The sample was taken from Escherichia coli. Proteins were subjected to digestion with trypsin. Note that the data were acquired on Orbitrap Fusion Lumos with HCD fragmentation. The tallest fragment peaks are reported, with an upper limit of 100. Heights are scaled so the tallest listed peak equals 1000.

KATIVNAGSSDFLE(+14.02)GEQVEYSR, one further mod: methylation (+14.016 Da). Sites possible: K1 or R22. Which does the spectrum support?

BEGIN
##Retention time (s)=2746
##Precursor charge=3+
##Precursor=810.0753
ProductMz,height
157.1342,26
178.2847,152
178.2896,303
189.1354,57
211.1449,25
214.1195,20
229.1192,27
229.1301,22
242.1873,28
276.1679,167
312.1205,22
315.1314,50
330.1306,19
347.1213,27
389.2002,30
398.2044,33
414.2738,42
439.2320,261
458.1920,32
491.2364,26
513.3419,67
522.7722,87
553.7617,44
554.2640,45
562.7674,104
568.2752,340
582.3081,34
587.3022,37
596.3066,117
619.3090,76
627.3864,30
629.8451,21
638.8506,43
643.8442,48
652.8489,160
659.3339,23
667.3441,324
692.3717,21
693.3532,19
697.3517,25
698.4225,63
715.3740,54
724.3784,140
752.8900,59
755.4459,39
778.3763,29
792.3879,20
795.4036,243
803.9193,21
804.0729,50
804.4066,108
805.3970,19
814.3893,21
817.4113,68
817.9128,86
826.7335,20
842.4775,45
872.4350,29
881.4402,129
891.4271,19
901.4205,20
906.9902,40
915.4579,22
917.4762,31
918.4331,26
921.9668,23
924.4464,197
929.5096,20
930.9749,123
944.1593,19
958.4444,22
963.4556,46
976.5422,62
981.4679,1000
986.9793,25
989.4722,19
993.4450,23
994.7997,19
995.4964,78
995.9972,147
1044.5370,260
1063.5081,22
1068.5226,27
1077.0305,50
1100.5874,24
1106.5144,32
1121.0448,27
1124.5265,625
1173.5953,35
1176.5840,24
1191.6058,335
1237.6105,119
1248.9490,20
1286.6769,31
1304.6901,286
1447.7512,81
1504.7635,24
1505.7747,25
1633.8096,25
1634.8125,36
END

Looking at y4 at 568.2752, y8 at 981.4679 and y9 at 1124.5265, the match is with R22, not with K1. The modification is located at R22, i.e. KATIVNAGSSDFLE(+14.02)GEQVEYSR(+14.02).

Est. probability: 90%
Peaks accounted for: 189.1354 -> y1, 276.1679 -> y2, 439.2320 -> y3, 568.2752 -> y4, 667.3441 -> y5, 795.4036 -> y6, 398.2044 -> y6(2+), 924.4464 -> y7, 981.4679 -> y8, 491.2364 -> y8(2+), 1124.5265 -> y9, 562.7674 -> y9(2+), 1237.6105 -> y10, 619.3090 -> y10(2+), 901.4205 -> y16(2+), 958.4444 -> y17(2+), 414.2738 -> b4, 513.3419 -> b5, 627.3864 -> b6, 698.4225 -> b7, 755.4459 -> b8, 842.4775 -> b9, 929.5096 -> b10, 1044.5370 -> b11, 522.7722 -> b11(2+), 1191.6058 -> b12, 596.3066 -> b12(2+), 1304.6901 -> b13, 652.8489 -> b13(2+), 1447.7512 -> b14, 724.3784 -> b14(2+), 1504.7635 -> b15, 752.8900 -> b15(2+), 1633.8096 -> b16, 817.4113 -> b16(2+), 881.4402 -> b17(2+), 930.9749 -> b18(2+), 995.4964 -> b19(2+), 1077.0305 -> b20(2+), 778.3763 -> y6-NH3, 389.2002 -> y6-H2O(2+), 963.4556 -> y8-H2O, 1106.5144 -> y9-H2O, 553.7617 -> y9-H2O(2+), 1173.5953 -> b12-H2O, 587.3022 -> b12-H2O(2+), 1286.6769 -> b13-H2O, 643.8442 -> b13-H2O(2+), 715.3740 -> b14-H2O(2+), 872.4350 -> b17-H2O(2+), 921.9668 -> b18-H2O(2+), 986.9793 -> b19-NH3(2+), 1068.5226 -> b20-NH3(2+), 804.0729 -> precursor-H2O(3+), 804.4066 -> precursor-NH3(3+), 214.1195 -> internal-VN, 229.1192 -> internal-VE, 312.1205 -> internal-E(+14.02)GE-H2O, 315.1314 -> internal-GEQ, 330.1306 -> internal-E(+14.02)GE, 347.1213 -> internal-GSSD, 458.1920 -> internal-E(+14.02)GEQ, 554.2640 -> y9-H2O(2+) M+1, 817.9128 -> b16(2+) M+1, 995.9972 -> b19(2+) M+1, 1505.7747 -> b15 M+1, 1634.8125 -> b16 M+1